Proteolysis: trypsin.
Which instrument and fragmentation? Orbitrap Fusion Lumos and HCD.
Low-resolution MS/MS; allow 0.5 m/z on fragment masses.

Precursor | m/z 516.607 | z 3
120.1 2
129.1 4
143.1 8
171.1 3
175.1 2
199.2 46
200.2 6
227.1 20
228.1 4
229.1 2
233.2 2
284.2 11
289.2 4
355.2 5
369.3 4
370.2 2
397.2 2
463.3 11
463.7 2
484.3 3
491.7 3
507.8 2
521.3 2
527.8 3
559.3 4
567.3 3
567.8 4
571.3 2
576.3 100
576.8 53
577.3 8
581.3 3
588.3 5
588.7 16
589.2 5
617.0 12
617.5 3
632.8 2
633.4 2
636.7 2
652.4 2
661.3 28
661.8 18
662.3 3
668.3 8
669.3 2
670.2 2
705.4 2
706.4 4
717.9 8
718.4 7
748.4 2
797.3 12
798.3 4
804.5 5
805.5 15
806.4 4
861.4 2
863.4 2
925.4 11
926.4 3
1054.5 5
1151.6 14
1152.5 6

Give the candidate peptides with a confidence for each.
LIGIPEKESYENR
Estimated confidence: confident, 99%
Runners-up: -

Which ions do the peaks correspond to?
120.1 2 unknown
129.1 4 unknown
143.1 8 unknown
171.1 3 unknown
175.1 2 y1
199.2 46 a2
200.2 6 unknown
227.1 20 b2
228.1 4 unknown
229.1 2 unknown
233.2 2 unknown
284.2 11 b3
289.2 4 y2
355.2 5 unknown
369.3 4 a4
370.2 2 unknown
397.2 2 b4
463.3 11 y7++
463.7 2 unknown
484.3 3 b9++
491.7 3 unknown
507.8 2 unknown
521.3 2 unknown
527.8 3 y8++
559.3 4 unknown
567.3 3 unknown
567.8 4 unknown
571.3 2 unknown
576.3 100 y9++
576.8 53 unknown
577.3 8 unknown
581.3 3 y4
588.3 5 unknown
588.7 16 unknown
589.2 5 unknown
617.0 12 unknown
617.5 3 unknown
632.8 2 y10++
633.4 2 unknown
636.7 2 unknown
652.4 2 unknown
661.3 28 y11++
661.8 18 unknown
662.3 3 unknown
668.3 8 y5
669.3 2 y5 isotope
670.2 2 unknown
705.4 2 unknown
706.4 4 unknown
717.9 8 y12++
718.4 7 unknown
748.4 2 unknown
797.3 12 y6
798.3 4 y6 isotope
804.5 5 unknown
805.5 15 unknown
806.4 4 unknown
861.4 2 unknown
863.4 2 unknown
925.4 11 y7
926.4 3 y7 isotope
1054.5 5 y8
1151.6 14 y9
1152.5 6 y9 isotope

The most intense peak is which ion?
The signal at m/z 576.3 is annotated y9++: the last 9 residues (PEKESYENR), charge 2+.

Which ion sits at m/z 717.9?
The peak at m/z 717.9 is the ion y12++, which here means the last 12 residues (IGIPEKESYENR), charge 2+.

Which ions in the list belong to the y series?
y1, y2, y4, y5, y6, y7, y8, y9, y10, y11 and y12.

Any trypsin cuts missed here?
1 skipped, after K7.